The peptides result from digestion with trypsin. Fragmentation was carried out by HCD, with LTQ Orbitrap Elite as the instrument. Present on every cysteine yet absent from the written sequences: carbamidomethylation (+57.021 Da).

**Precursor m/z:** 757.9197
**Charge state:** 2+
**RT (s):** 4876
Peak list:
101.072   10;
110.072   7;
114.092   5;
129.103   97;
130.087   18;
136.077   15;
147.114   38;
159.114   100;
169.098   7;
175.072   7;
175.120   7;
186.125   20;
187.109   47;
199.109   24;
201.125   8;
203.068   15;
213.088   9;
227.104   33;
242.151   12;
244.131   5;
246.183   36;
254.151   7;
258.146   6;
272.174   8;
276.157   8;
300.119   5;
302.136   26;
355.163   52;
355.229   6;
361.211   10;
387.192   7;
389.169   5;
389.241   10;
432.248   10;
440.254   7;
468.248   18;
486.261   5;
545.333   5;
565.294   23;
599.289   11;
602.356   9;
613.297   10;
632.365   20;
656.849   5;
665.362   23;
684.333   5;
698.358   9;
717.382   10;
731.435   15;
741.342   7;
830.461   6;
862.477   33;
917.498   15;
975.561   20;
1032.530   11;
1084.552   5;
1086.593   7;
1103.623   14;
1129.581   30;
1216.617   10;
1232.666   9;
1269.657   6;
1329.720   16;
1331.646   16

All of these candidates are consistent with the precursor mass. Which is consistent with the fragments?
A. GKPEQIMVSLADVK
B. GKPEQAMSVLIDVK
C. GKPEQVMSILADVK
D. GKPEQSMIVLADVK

A (GKPEQIMVSLADVK). Matching b and y ions: 15 for A, 10 for B, 12 for C and 12 for D.

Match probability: 99%
Peak assignments: y1+ 147.114; y2+ 246.183; y3+ 361.211; y4+ 432.248; y5+ 545.333; y6+ 632.365; y7+ 731.435; y8+ 862.477; y9+ 975.561; y10+ 1103.623; y11+ 1232.666; y12+ 1329.720; y12++ 665.362; b2+ 186.125; b12+ 1269.657; y1-H2O+ 129.103; y1-NH3+ 130.087; y10-NH3+ 1086.593; y12-NH3++ 656.849; b2-NH3+ 169.098; internal-PEQ 355.163; internal-SLAD 387.192; internal-PEQI 468.248; internal-PEQIM 599.289; internal-PEQIMV 698.358; Imm-Q 101.072